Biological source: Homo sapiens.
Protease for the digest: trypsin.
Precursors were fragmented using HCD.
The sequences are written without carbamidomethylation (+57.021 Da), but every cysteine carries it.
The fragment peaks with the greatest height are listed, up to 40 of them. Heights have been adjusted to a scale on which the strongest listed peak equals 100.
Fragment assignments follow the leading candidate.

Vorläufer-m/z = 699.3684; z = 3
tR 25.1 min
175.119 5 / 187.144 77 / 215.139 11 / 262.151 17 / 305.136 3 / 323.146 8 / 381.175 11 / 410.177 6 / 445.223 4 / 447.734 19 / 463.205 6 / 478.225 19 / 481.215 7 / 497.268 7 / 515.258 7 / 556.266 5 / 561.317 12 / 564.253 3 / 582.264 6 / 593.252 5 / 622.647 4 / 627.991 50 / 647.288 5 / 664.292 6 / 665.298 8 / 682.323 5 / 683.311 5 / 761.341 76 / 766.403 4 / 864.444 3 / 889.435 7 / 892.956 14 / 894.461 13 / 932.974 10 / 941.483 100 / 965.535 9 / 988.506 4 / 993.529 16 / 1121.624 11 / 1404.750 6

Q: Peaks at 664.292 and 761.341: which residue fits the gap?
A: A difference of 97.049 is observed; it matches proline (P), residue mass 97.053.

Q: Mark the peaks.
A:
175.119  y1
262.151  y2
478.225  y4
593.252  y5
664.292  y6
761.341  y7
381.175  y7++
889.435  y8
445.223  y8++
988.506  y9
864.444  y15++
892.956  y16++
941.483  y17++
627.991  y17+++
215.139  b2
932.974  y17-NH3++
187.144  a2
556.266  int(PGMNR)

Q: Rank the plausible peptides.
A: TLPGMNRPIQVKPADSESR (confidence 99%)